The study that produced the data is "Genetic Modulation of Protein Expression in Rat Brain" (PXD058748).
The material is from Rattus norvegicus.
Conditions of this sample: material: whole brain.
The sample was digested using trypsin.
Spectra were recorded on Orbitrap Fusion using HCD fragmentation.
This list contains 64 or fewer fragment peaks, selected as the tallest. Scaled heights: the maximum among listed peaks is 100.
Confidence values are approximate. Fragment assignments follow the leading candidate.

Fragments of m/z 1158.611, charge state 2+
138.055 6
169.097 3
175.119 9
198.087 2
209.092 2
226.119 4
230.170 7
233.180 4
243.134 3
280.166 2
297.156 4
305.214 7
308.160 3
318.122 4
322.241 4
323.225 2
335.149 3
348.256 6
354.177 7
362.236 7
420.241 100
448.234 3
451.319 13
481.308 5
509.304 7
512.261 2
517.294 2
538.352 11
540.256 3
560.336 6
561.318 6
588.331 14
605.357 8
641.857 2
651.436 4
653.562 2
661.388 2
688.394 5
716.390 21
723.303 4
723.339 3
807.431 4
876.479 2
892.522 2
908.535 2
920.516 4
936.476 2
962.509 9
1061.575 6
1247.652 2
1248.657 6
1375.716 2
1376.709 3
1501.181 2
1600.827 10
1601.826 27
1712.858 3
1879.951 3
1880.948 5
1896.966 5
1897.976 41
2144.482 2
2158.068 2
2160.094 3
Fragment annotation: y1 at 175.119, y2 at 335.149, y3 at 448.234, y4 at 561.318, y8 at 962.509, y9 at 1061.575, y10 at 1247.652, y11 at 1375.716, y13 at 1600.827, y16 at 1896.966, b1 at 420.241, b2 at 517.294, b3 at 588.331, b4 at 716.390, y2-NH3 at 318.122, y16-NH3 at 1879.951, a3 at 560.336, a4 at 688.394, internal PA at 169.097, internal QP at 226.119, internal PAQ at 297.156, internal QPQ at 354.177, internal PQQW at 540.256, whole tag at 305.214, y11 isotope at 1376.709, y16-NH3 isotope at 1880.948
Assignment: [+304.2071]-DPAQPQQWVSSQVLLC[+57.0215]R
Probability correct: 0.99
Modified residues: a TMTpro tag on the N-terminus and carbamidomethylation on C16; Calculated monoisotopic mass: 2315.2017 Da; Matched intensity: 54%; Cleavages seen: 12 of 16; Source protein: Transmembrane protein 201 (Tmem201, D3ZBW3); Taxon: Rattus norvegicus; Measured neutral mass: 2315.207 Da; Order not fixed by the main ion series: P5-Q6, S10-V13